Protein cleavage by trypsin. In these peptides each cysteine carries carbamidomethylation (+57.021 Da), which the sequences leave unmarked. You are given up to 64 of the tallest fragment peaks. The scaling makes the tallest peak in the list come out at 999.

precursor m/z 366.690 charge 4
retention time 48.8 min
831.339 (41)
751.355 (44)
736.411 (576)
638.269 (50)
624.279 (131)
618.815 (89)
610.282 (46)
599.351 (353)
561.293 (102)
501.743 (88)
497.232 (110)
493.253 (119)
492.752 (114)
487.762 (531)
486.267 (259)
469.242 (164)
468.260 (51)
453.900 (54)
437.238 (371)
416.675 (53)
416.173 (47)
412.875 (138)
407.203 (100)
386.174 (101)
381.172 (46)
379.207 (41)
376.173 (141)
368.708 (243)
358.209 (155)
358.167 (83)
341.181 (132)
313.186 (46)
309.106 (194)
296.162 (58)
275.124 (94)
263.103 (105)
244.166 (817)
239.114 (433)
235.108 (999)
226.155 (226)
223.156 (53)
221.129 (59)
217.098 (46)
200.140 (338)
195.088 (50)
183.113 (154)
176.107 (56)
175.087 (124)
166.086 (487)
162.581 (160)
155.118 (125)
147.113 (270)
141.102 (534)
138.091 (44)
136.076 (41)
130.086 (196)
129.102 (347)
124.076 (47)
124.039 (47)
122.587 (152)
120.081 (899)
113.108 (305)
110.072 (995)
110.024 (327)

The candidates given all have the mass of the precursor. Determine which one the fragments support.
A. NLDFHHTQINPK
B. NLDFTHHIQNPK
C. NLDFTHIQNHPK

The answer is B. Matches among the b and y ions: 10 for A, 13 for B and 10 for C.

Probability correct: 99%
Fragment annotation:
235.108: int(DF-CO)
110.072: imm H
120.081: imm F
244.166: y2
736.411: y6
487.762: y8 2+
239.114: int(TH)
437.238: y7 2+
599.351: y5
129.102: y1-H2O
200.140: a2
147.113: y1
486.267: y4
368.708: y6 2+
226.155: y2-H2O
130.086: y1-NH3
469.242: y4-NH3
358.209: y3
122.587: y2 2+
376.173: int(THH)
412.875: y10 3+
341.181: y3-NH3
493.253: int(HIQN)
263.103: int(DF)
561.293: y9 2+
275.124: int(HH)
618.815: y10 2+
468.260: y4-H2O
379.207: int(HIQ)